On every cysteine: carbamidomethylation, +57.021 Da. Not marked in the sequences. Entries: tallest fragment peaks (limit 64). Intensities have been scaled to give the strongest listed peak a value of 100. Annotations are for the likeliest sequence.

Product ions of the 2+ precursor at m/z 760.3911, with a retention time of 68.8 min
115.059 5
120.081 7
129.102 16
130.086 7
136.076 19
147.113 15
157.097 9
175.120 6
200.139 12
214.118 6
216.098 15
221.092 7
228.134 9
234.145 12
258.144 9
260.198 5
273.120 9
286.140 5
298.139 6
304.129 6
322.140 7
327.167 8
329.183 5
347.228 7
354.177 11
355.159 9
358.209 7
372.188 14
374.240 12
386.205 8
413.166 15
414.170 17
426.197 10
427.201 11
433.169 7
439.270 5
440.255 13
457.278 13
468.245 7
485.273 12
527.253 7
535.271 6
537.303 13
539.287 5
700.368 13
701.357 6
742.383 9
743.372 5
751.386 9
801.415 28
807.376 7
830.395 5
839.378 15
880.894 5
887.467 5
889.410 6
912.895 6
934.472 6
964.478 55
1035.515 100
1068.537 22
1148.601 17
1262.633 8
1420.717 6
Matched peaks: 147.113 = y1 +K; 260.198 = y2 +I; 374.240 = y3 +N; 537.303 = y4 +Y; 700.368 = y5 +Y; 801.415 = y6 +T; 964.478 = y7 +Y; 1035.515 = y8 +A; 1148.601 = y9 +I; 1262.633 = y10 +N; 1420.717 = y12 +GT; 157.097 = b2 +VG; 258.144 = b3 +T; 372.188 = b4 +N; 485.273 = b5 +I; 130.086 = y1-NH3; 354.177 = b4-H2O; 355.159 = b4-NH3; 468.245 = b5-NH3; 539.287 = b6-NH3; 701.357 = b7-H2O; 129.102 = a2; 457.278 = a5; 751.386 = p-H2O(2+); 200.139 = internal NI-CO; 216.098 = internal TN; 228.134 = internal NI; 273.120 = internal GTN; 329.183 = internal TNI; 386.205 = internal GTNI; 136.076 = imm(Y)
Potential peptides:
#1 VGTNIAYTYYNIK: confident, 99%
PTMs: none
Theoretical neutral mass: 1518.7718 Da
Precursor mass error: -2.8 ppm
Backbone bonds with an ion: 12 of 12
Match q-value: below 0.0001
Source protein: TonB-dependent receptor (DWX27_11325, A0AAQ0LNQ0)
Protein's organism: Bacteroides intestinalis

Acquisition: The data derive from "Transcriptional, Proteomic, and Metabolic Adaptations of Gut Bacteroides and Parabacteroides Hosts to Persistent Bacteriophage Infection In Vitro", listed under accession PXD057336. The peptides result from digestion with trypsin. Acquired on Orbitrap Exploris 480 with HCD.